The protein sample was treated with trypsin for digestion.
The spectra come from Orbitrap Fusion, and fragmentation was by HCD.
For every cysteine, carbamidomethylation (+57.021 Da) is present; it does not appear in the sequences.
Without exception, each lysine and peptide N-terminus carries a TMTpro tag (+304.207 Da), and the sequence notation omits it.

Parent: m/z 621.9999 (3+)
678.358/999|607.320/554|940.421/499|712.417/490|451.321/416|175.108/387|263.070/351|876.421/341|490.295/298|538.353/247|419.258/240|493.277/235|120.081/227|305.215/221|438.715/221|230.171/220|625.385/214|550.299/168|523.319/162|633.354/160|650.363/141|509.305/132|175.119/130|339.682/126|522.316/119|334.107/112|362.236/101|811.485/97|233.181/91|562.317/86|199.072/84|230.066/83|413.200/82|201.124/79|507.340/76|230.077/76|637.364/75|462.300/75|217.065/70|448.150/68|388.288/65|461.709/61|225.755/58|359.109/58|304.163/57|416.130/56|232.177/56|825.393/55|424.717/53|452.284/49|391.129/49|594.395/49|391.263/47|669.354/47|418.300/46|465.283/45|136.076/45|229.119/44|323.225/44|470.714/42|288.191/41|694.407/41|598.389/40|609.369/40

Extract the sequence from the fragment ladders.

Precursor (3+) at m/z 621.9999: neutral mass 1862.978 Da.

y ladder, starting at 19.018 for water plus a proton, read from the C-terminus:
y1 451.321: +432.303 = K(+304.21)
y2 538.353: +87.032 = S
y3 625.385: +87.032 = S
y4 712.417: +87.032 = S
y5 811.485: +99.068 = V
Mass difference, last y ion to MH+: 1052.50 = a gap of unknown composition

We read the b series from the N-terminus, starting from a proton (1.007):
b1 362.236: +361.229 = G with the terminal +304.21
b2 493.277: +131.041 = M
b3 550.299: +57.022 = G
b4 607.320: +57.021 = G
b5 678.358: +71.038 = A
b6 825.393: +147.035 = M(+15.99)
b7 940.421: +115.028 = D

b 940.421 plus y 811.485 differs from the neutral mass plus two protons by 113.09 = L/I

The sequence assigned to this spectrum is GMGGAM(+15.99)DLVSSSK, and its computed mass is 1862.973 Da. The masses do not tell L from I, so that choice is not read from the ladders.

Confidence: almost certain
Matched peaks: DL-CO internal 201.124, DL internal 229.119, M(+15.99)D internal 263.070, tag ion 305.215, AM(+15.99)D internal 334.107, b1 362.236, GAM(+15.99)D internal 391.129, y1 451.321, a2 465.283, b2 493.277, y2 538.353, b3 550.299, b4 607.320, y3 625.385, a5 650.363, b5 678.358, y4-H2O 694.407, y4 712.417, y5 811.485, b6 825.393, b7-CH4SO 876.421, b7 940.421